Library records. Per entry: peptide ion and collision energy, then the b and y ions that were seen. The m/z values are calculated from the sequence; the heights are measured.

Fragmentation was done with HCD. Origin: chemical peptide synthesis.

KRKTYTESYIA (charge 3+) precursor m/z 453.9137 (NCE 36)
203.14:20 <y2>
285.20:8 <b2>
339.21:8 <b5^2>
389.73:18 <b6^2>
413.30:5 <b3>
454.25:29 <b7^2>
497.77:100 <b8^2>
514.35:5 <b4>
579.30:94 <b9^2>
677.41:24 <b5>
778.46:23 <b6>
907.50:37 <b7>
994.53:32 <b8>
1157.59:14 <b9>

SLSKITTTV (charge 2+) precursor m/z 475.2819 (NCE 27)
118.09:34 <y1>
201.12:38 <b2>
219.13:32 <y2>
288.16:3 <b3>
320.18:3 <y3>
366.22:1 <b7^2>
416.25:3 <b4>
421.23:2 <y4>
431.77:2 <y8^2>
529.33:8 <b5>
534.31:2 <y5>
630.38:11 <b6>
662.41:5 <y6>
731.43:24 <b7>
749.44:100 <y7>
832.48:19 <b8>
862.52:1 <y8>

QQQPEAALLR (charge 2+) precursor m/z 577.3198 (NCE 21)
175.12:7 <y1>
257.12:19 <b2>
288.20:8 <y2>
385.18:13 <b3>
385.23:20 <y7^2>
401.29:9 <y3>
449.26:9 <y8^2>
472.32:13 <y4>
513.29:1 <y9^2>
543.36:10 <y5>
672.40:4 <y6>
769.46:100 <y7>
897.52:21 <y8>

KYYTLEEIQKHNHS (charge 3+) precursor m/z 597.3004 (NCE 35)
106.05:38 <y1>
243.11:85 <y2>
292.17:49 <b2>
357.15:52 <y3>
455.23:28 <b3>
494.21:100 <y4>
556.28:23 <b4>
561.27:28 <y9^2>
617.81:37 <y10^2>
622.31:74 <y5>
668.34:80 <y11^2>
669.36:46 <b5>
749.87:99 <y12^2>
750.36:96 <y6>
831.40:82 <y13^2>
927.45:47 <b7>
992.49:33 <y8>
1121.53:49 <y9>

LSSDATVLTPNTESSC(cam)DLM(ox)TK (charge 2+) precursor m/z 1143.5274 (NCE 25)
395.20:2 <y3>
474.22:3 <b5>
575.27:5 <b6>
674.34:21 <b7>
787.42:17 <b8>
888.47:20 <b9>
942.44:1 <y17^2>
957.40:5 <y8>
1301.53:2 <y11>
1398.59:100 <y12>
1499.64:50 <y13>
1612.72:30 <y14>
1711.79:6 <y15>
1812.84:2 <y16>

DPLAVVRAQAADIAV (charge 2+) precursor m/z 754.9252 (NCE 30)
118.09:7 <y1>
189.12:31 <y2>
213.09:15 <b2>
302.21:4 <y3>
326.17:39 <b3>
397.21:51 <b4>
417.23:1 <y4>
475.77:7 <b9^2>
488.27:1 <y5>
496.28:26 <b5>
511.29:14 <b10^2>
546.81:16 <b11^2>
595.34:10 <b6>
604.33:79 <b12^2>
660.87:6 <b13^2>
696.39:4 <b14^2>
751.45:9 <b7>
822.48:8 <b8>
914.51:8 <y9>
950.54:20 <b9>
1013.57:12 <y10>
1021.58:11 <b10>
1092.62:20 <b11>
1112.64:13 <y11>
1183.68:10 <y12>
1207.64:100 <b12>
1296.76:1 <y13>
1320.73:18 <b13>
1391.76:3 <b14>

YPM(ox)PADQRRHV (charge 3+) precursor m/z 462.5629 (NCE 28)
118.09:1 <y1>
255.15:2 <y2>
261.12:5 <b2>
348.21:100 <y5^2>
489.77:78 <y8^2>
563.28:37 <y9^2>
611.81:47 <y10^2>
691.28:9 <b6>
695.41:1 <y5>

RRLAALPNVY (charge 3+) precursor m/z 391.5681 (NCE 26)
182.08:20 <y1>
249.17:1 <b4^2>
281.15:2 <y2>
284.69:1 <b5^2>
313.21:1 <b2>
341.23:22 <b6^2>
389.76:3 <b7^2>
446.78:100 <b8^2>
496.31:21 <b9^2>
568.37:1 <b5>
681.45:1 <b6>
892.55:2 <b8>

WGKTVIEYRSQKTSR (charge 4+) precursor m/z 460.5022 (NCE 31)
175.12:16 <y1>
182.10:2 <y3^2>
244.11:1 <b2>
246.15:1 <y4^2>
262.15:8 <y2>
286.66:1 <b5^2>
310.18:1 <y5^2>
342.52:15 <y8^3>
343.21:1 <b6^2>
353.70:1 <y6^2>
363.20:20 <y3>
372.20:2 <b3>
385.54:5 <y9^3>
407.73:1 <b7^2>
423.23:16 <y10^3>
431.75:5 <y7^2>
450.24:1 <b11^3>
456.25:37 <y11^3>
473.25:3 <b4>
489.26:1 <b8^2>
489.94:6 <y12^3>
491.29:4 <y4>
513.28:61 <y8^2>
526.62:3 <b13^3>
532.63:7 <y13^3>
551.64:15 <y14^3>
572.32:9 <b5>
577.80:100 <y9^2>
610.82:1 <b10^2>
634.34:56 <y10^2>
674.85:2 <b11^2>
683.88:16 <y11^2>
685.40:1 <b6>
706.38:2 <y6>
734.40:37 <y12^2>

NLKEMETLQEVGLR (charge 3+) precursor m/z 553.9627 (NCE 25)
175.12:8 <y1>
222.65:2 <y4^2>
228.13:10 <b2>
287.17:1 <y5^2>
288.20:4 <y2>
345.22:39 <y3>
351.20:10 <y6^2>
356.23:1 <b3>
373.18:3 <b6^2>
407.74:7 <y7^2>
423.70:13 <b7^2>
444.29:41 <y4>
458.27:2 <y8^2>
480.25:6 <b8^2>
485.27:3 <b4>
544.28:8 <b9^2>
573.34:79 <y5>
588.31:1 <y10^2>
608.80:11 <b10^2>
616.31:6 <b5>
658.33:1 <b11^2>
701.39:100 <y6>
716.88:11 <y12^2>
745.35:16 <b6>
814.48:10 <y7>
846.40:45 <b7>
915.53:3 <y8>
959.49:16 <b8>
1087.55:3 <b9>
1216.59:3 <b10>